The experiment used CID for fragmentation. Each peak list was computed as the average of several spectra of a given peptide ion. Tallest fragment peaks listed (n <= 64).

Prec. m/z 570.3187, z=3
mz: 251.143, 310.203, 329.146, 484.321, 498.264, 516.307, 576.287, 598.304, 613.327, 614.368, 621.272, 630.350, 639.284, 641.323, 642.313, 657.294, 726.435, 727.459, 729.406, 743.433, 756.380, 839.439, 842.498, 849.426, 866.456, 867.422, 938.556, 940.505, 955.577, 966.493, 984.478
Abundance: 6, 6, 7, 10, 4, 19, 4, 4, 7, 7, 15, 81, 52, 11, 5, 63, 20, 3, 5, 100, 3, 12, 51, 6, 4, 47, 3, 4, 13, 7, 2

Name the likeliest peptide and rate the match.
1. HLMTSSPLVLNDLLR (very high)

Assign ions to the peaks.
b2 251.143 | int(PLV) 310.203 | b6++ 329.146 | y4 516.307 | y5-NH3 613.327 | y5 630.350 | b6-H2O 639.284 | b6 657.294 | y6 743.433 | a8 839.439 | y7 842.498 | b8-H2O 849.426 | b8 867.422 | y8-NH3 938.556 | y8 955.577 | b9 966.493

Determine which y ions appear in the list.
y4, y5, y6, y7 and y8.